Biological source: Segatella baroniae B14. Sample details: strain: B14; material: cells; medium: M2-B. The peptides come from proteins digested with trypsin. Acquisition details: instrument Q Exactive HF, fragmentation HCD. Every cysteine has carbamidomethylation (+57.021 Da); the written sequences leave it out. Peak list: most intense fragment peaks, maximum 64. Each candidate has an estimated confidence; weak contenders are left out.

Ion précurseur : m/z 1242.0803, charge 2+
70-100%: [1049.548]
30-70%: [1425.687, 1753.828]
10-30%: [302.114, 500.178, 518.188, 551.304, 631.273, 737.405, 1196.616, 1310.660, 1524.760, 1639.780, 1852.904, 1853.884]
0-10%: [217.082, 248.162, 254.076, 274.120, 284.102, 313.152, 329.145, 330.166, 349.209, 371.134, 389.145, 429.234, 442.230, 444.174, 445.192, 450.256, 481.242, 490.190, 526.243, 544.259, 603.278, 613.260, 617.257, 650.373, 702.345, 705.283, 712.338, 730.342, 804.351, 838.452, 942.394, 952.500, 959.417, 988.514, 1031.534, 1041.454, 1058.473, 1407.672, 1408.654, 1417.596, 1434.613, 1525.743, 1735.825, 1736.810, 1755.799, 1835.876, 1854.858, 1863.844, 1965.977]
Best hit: DWSEIVNDVDNFPNTSVTTTTK - 99%
Formula: C107H163N27O41
Theoretical neutral mass: 2482.1500 Da
Bonds covered: 19 of 21
Neutral mass: 2482.146 Da
Residues the ladder does not order: D1-W2, T21-K22
Peaks accounted for:
y2 +TK 248.16
y3 +T 349.21
y4 +T 450.26
y5 +T 551.30
y6 +V 650.37
y7 +S 737.41
y8 +T 838.45
y9 +N 952.50
y10 +P 1049.55
y11 +F 1196.62
y12 +N 1310.66
y13 +D 1425.69
y14 +V 1524.76
y15 +D 1639.78
y16 +N 1753.83
y17 +V 1852.90
y18 +I 1965.98
b2 +DW 302.11
b3 +S 389.15
b4 +E 518.19
b5 +I 631.27
b6 +V 730.34
b8 +ND 959.42
b9 +V 1058.47
b12 +DNF 1434.61
y10-H2O 1031.53
y13-H2O 1407.67
y13-NH3 1408.65
y16-H2O 1735.83
y16-NH3 1736.81
y17-NH3 1835.88
b2-H2O 284.10
b3-H2O 371.13
b4-H2O 500.18
b5-H2O 613.26
b9-NH3 1041.45
b12-NH3 1417.60
a2 274.12
a4 490.19
a5 603.28
a6 702.35
int SE 217.08
int PNT 313.15
int VND 329.15
int SEI 330.17
int SEIV 429.23
int IVND 442.23
int NDVD 444.17